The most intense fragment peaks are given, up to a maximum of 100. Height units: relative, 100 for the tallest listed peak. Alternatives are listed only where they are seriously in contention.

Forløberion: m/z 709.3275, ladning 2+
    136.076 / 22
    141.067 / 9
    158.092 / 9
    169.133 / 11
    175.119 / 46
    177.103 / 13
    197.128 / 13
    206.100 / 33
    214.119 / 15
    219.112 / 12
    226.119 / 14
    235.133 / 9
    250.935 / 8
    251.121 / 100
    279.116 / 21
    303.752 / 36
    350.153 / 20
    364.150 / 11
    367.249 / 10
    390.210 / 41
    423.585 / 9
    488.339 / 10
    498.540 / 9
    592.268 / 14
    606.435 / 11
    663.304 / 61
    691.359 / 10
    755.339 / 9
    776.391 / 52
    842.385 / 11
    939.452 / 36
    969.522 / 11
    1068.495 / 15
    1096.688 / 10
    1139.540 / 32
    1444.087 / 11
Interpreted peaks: 251.121 = a2, 663.304 = y6, 776.391 = y7, 175.119 = y1, 390.210 = y3, 939.452 = y8, 1139.540 = y10, 136.076 = imm(Y), 279.116 = b2, 350.153 = b3, 1068.495 = y9, 592.268 = y5, 219.112 = internal-FA, 364.150 = internal-AEY, 755.339 = b6, 158.092 = y1-NH3
Match: MFAEYLASDSQR (prob. 99%)
PTMs: none
Chemical formula: C61H92N16O21S
Calculated mass: 1416.6344 Da
Matched intensity: 65%
Cleavages seen: 8 of 11
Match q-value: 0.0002
Source protein: Coatomer subunit epsilon (COPE, F6Z2I1)
Protein positions: 82-93
Protein's organism: Equus caballus
Precursor neutral mass: 1416.640 Da

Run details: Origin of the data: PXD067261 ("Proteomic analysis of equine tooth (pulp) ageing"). The sample originates from Equus caballus. Protein digestion was performed with trypsin. Analysis was carried out on Q Exactive HF.